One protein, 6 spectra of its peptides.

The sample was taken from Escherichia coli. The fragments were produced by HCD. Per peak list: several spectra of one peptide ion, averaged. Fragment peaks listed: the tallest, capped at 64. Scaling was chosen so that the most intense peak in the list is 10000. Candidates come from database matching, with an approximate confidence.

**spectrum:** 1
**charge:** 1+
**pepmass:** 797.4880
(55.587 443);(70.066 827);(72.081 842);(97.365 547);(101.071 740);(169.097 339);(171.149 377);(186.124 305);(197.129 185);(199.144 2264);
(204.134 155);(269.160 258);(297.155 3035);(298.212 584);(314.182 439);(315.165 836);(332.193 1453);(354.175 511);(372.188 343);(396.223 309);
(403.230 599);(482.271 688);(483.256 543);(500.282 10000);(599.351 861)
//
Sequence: VVVPAQGK
How sure: 99%
Matched peaks: 500.282: y5+, 297.155: int PAQ, 199.144: b2+, 332.193: y3+, 599.351: y6+, 72.081: V immonium, 70.066: P immonium, 101.071: Q immonium, 403.230: y4+, 298.212: b3+, 483.256: y5-NH3+, 354.175: int PAQG, 314.182: y3-H2O+, 171.149: a2+, 169.097: int PA, 396.223: int VPAQ, 186.124: y2-H2O+, 197.129: int VP, 204.134: y2+

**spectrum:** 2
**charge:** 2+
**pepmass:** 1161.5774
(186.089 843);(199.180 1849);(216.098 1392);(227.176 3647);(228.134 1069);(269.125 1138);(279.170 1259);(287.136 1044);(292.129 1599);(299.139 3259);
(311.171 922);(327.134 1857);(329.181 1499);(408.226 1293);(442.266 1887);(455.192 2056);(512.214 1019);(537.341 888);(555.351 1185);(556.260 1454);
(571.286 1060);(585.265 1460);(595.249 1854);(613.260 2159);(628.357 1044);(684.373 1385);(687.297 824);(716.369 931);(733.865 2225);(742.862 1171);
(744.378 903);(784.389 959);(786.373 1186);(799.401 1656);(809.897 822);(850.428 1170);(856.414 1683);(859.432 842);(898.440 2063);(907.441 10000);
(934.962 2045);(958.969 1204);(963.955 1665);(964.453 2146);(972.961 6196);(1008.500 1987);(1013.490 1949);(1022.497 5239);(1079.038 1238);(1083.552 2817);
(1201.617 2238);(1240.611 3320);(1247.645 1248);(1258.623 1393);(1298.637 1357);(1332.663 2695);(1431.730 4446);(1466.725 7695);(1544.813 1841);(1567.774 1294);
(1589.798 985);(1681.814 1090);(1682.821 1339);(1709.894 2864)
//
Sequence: YYQGTPSPVKHPELTDMVIF
How sure: 99%
Matched peaks: 907.441: b16++, 972.961: b17++, 1022.497: b18++, 1240.611: b11-H2O+, 299.139: a2+, 1709.894: y15+, 613.260: b5+, 964.453: b17-NH3++, 898.440: b16-H2O++, 455.192: b3+, 1013.490: b18-H2O++, 327.134: b2+, 595.249: b5-H2O+, 963.955: b17-H2O++, 799.401: b14++, 292.129: int YQ, 585.265: a5+, 556.260: int PELTD, 1258.623: b11+, 1682.821: b15-NH3+ isotope, 279.170: y2+, 1079.038: b19++, 742.862: b13++, 269.125: int QGT-H2O, 1681.814: b15-NH3+, 287.136: int QGT, 512.214: b4+, 186.089: int QG, 687.297: int PELTDM

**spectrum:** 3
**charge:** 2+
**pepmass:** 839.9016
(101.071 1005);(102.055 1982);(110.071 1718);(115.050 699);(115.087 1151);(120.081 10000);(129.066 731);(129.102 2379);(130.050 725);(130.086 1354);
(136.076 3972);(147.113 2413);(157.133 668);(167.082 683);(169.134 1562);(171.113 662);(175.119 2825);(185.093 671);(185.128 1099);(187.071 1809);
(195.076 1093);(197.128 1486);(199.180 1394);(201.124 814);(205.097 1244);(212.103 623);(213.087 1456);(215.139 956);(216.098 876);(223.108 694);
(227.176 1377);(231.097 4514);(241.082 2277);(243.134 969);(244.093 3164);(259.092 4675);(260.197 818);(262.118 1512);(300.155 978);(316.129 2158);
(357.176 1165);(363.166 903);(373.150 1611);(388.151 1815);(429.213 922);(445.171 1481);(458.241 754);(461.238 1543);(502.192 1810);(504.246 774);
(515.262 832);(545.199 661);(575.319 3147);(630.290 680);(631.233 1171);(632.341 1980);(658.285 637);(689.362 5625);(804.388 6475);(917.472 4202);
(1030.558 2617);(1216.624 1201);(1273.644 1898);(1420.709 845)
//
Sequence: EEFGGELIDGGPWL(+31.99)K
How sure: 99%
Matched peaks: 120.081: F immonium, 804.388: y7+, 689.362: y6+, 259.092: b2+, 231.097: a2+, 917.472: y8+, 244.093: int GGE, 575.319: y4+, 1030.558: y9+, 147.113: y1+, 129.102: y1-H2O+, 241.082: b2-H2O+, 102.055: a1+, 632.341: y5+, 1273.644: y12+, 388.151: b3-H2O+, 502.192: b5-H2O+, 187.071: int GE, 461.238: y3-NH3+, 262.118: int FGG, 445.171: b4-H2O+, 199.180: int LI-CO, 227.176: int LI, 130.086: y1-NH3+, 205.097: int FG, 1216.624: y11+, 631.233: b6-H2O+, 357.176: int GGEL, 300.155: int GEL, 243.134: int EL, 215.139: int EL-CO, 429.213: int PWL(+31.99), 1420.709: y13+, 115.050: int GG, 212.103: int GGP

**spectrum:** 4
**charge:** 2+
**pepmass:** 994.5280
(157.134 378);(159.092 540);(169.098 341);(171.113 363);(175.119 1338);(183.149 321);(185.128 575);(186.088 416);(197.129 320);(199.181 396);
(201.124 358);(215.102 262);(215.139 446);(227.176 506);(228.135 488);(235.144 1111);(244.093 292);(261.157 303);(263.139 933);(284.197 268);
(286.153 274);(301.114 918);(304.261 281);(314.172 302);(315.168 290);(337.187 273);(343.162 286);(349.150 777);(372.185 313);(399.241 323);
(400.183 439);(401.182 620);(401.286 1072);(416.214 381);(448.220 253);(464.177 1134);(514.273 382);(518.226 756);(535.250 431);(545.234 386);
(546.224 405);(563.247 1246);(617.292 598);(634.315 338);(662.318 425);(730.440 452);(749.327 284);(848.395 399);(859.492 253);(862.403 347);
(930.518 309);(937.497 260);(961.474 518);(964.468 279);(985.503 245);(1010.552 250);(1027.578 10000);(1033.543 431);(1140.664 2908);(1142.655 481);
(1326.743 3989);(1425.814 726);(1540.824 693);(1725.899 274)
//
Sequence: VYGQDVWLPAETLDLIR
How sure: 99%
Matched peaks: 1027.578: y9+, 1326.743: y11+, 1140.664: y10+, 175.119: y1+, 563.247: b5+, 464.177: int YGQD, 235.144: a2+, 401.286: y3+, 263.139: b2+, 301.114: int GQD, 349.150: int YGQ, 1425.814: y12+, 1540.824: y13+, 401.182: int DVW, 159.092: W immonium, 961.474: b8+, 227.176: int LI, 730.440: y6+, 215.139: int TL, 400.183: int GQDV, 535.250: a5+, 662.318: b6+, 186.088: int GQ, 546.224: b5-NH3+, 848.395: b7+, 199.181: int LI-CO, 545.234: b5-H2O+, 514.273: int DVWL, 169.098: int PA, 634.315: a6+, 399.241: int VWL, 197.129: int TL-H2O, 930.518: y8+, 244.093: int QD, 343.162: int QDV, 286.153: int VW, 1725.899: y15+, 215.102: int DV, 448.220: b4+, 859.492: y7+, 1010.552: y9-NH3+, 985.503: precursor-H2O++

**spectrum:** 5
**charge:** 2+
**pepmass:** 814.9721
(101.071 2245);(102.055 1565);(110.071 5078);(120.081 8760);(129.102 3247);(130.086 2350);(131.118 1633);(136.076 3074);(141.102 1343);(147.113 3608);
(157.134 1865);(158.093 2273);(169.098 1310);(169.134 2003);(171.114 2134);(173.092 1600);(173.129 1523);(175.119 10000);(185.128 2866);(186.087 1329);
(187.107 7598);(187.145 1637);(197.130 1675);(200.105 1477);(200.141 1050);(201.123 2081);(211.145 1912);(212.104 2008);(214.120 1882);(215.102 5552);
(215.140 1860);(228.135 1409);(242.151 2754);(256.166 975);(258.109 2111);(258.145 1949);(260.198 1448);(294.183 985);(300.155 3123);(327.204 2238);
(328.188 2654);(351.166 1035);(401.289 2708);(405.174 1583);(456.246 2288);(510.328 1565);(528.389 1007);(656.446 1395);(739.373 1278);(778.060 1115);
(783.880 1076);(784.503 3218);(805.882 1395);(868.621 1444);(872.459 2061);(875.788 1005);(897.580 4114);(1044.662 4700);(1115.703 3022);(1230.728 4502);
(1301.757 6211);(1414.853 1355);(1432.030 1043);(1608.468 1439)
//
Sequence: DVIADAFLQQI(+14.02)LLR
How sure: 99%
Matched peaks: 175.119: y1+, 120.081: F immonium, 187.107: a2+, 1301.757: y11+, 215.102: b2+, 1044.662: y8+, 1230.728: y10+, 897.580: y7+, 784.503: y6+, 300.155: int IAD, 1115.703: y9+, 185.128: int IA, 242.151: int LQ, 401.289: y3+, 328.188: b3+, 158.093: y1-NH3+, 101.071: Q immonium, 258.109: int ADA, 157.134: int IA-CO, 405.174: int ADAF, 656.446: y5+, 1414.853: y12+, 528.389: y4+, 256.166: int QI(+14.02)

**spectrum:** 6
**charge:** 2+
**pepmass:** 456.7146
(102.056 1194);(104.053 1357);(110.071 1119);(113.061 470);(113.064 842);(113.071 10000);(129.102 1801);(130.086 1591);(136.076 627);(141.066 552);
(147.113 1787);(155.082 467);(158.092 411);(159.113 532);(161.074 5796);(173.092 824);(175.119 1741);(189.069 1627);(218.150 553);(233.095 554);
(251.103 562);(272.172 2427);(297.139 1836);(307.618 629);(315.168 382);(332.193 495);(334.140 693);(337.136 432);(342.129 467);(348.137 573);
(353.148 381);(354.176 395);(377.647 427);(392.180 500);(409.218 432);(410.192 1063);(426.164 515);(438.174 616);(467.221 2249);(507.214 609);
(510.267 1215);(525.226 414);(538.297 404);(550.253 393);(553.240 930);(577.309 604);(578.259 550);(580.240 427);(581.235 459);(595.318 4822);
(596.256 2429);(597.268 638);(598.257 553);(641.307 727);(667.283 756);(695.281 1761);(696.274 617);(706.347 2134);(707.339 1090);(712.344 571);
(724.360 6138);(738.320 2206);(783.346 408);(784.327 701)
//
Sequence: GMEGAINAK with a sodium ion in place of a proton (+21.982 Da); the site is not settled
How sure: 99%
Matched peaks: 724.360: y7+, 161.074: a2+, 706.347: y7-H2O+, 129.102: y1-H2O+, 147.113: y1+, 695.281: b7+, 189.069: b2+, 130.086: y1-NH3+, 104.053: M immonium, 707.339: y7-NH3+, 553.240: a6+, 667.283: a7+, 696.274: b7+ isotope, 218.150: y2+, 332.193: y3+, 581.235: b6+, 315.168: y3-NH3+

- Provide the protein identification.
  Isocitrate dehydrogenase [NADP] (icd, P08200).

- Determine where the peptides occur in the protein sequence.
  VVVPAQGK (5-12), VYGQDVWLPAETLDLIR (77-93), YYQGTPSPVKHPELTDMVIF (133-152), EEFGGELIDGGPWLK (251-265), DVIADAFLQQILLR (279-292), GMEGAINAK (379-387).

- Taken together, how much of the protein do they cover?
  20% coverage, from 83 of 416 residues.